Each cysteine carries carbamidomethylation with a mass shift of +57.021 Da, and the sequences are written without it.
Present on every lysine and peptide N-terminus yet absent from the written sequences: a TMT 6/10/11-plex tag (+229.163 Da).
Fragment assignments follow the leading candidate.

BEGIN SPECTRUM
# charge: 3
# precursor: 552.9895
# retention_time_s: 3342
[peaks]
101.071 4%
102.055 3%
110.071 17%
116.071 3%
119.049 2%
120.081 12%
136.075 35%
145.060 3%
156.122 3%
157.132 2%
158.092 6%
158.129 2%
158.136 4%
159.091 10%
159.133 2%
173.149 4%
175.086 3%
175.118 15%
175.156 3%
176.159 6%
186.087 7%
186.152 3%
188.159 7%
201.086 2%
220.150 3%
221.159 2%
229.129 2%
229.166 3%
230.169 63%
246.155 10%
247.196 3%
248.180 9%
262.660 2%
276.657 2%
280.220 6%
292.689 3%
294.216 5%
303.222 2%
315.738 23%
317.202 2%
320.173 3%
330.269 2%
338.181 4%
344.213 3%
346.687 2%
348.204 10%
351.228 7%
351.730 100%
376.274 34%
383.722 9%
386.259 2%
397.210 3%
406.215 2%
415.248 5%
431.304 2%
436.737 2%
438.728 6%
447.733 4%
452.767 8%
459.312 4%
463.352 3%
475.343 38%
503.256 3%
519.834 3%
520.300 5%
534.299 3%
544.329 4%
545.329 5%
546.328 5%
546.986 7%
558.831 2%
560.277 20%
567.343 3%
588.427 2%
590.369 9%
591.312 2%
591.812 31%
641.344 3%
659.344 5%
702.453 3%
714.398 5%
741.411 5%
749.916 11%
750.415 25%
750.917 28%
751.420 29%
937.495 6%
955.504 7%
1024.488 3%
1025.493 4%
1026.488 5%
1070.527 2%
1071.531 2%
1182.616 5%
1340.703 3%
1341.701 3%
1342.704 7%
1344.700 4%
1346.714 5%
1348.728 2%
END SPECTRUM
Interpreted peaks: 136.075 imm(Y); 159.091 imm(W); 230.169 tag ion; 294.216 b1++; 351.730 b2++; 376.274 y1+; 452.767 b3++; 475.343 y2+; 534.299 b4++; 546.986 p-H2O+++; 590.369 y3+; 591.812 b5++; 641.344 b6++; 702.453 b2+; 937.495 y5-H2O+; 955.504 y5+; 1070.527 y6+; 1071.531 y6+ iso1; 1182.616 b5+
Best match: KDW(+15.99)YDVK
Conf.: fairly confident
Formula: C69[13C]12H124N13[15N]3O20
Mass error: -1.5 ppm
Share of listed intensity explained: 45%
Residues whose order the peaks leave open: none

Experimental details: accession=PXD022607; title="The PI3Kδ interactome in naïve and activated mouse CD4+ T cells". Sample origin: Mus musculus. The sample: material: CD4+ T cell blasts; extract: streptavidin affinity purification; mixed: p110δ-AviTag vs control pull-down, unstimulated vs TCR-stimulated. Digestion was done with trypsin. Measured on Q Exactive Plus (HCD).